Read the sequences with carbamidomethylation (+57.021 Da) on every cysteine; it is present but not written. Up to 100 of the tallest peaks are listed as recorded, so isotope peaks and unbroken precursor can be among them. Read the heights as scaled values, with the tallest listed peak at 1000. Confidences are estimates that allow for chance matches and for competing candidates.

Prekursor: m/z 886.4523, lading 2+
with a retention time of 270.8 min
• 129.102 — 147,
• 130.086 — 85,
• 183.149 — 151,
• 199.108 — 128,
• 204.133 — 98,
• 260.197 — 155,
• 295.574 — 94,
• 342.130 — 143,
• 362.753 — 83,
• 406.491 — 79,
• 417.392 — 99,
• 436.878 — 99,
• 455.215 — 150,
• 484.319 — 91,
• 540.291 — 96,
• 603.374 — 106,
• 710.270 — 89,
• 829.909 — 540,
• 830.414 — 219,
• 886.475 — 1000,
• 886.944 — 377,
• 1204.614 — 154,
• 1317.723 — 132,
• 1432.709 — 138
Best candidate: IPEDLGDNTDVTELLK
Reliability: fairly confident
PTMs: none | Formula: C76H126N18O30 | Precursor mass error: +0.7 ppm | Backbone bonds with an ion: 6 of 15 | From protein: Transcription elongation regulator 1 (TRIADDRAFT_10795, B3S3I9) | Position in protein: 120-135 | Observed mass: 1770.890 Da | Order not fixed by the main ion series: P2-E3, G6-V11, T12-L14, L15-K16
Assigned peaks: 260.20 y2, 603.37 y5, 1204.61 y11, 1432.71 y13, 829.91 y15++, 455.22 b4, 129.10 y1-H2O, 130.09 y1-NH3, 484.32 y4-H2O, 183.15 a2, 342.13 int PED, 830.41 y15++ isotope

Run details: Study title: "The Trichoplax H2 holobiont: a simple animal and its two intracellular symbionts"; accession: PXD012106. The sample analysed here came from Trichoplax sp. H2. The protein sample was treated with trypsin for digestion. The spectra come from Q Exactive, and fragmentation was by HCD.